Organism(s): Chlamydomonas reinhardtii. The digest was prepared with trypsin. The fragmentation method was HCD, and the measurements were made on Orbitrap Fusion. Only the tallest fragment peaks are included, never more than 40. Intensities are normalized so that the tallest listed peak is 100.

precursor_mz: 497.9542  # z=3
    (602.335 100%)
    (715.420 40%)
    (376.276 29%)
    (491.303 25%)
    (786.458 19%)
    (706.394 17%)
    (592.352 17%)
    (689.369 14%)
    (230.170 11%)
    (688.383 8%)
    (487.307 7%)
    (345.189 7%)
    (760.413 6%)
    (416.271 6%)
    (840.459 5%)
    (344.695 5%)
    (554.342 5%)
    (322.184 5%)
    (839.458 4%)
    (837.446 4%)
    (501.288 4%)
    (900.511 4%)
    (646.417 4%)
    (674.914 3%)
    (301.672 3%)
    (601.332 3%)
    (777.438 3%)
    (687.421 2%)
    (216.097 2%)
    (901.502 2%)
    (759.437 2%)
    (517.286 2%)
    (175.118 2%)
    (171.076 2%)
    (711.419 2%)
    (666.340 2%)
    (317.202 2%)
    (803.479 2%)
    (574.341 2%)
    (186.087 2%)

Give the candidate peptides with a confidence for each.
(+229.16)-SVADLANTN(+0.98)K(+229.16)
Match probability: 99%
Other possibilities: -

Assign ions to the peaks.
602.34 = b4; 715.42 = b5; 376.28 = y1; 491.30 = y2; 786.46 = b6; 706.39 = y4; 592.35 = y3; 689.37 = y4-NH3; 230.17 = whole tag; 688.38 = y4-H2O; 487.31 = b3; 345.19 = y4-NH3++; 416.27 = b2; 344.70 = y4-H2O++; 777.44 = y5; 687.42 = a5; 216.10 = int NT; 317.20 = b1; 574.34 = y3-H2O; 186.09 = int AN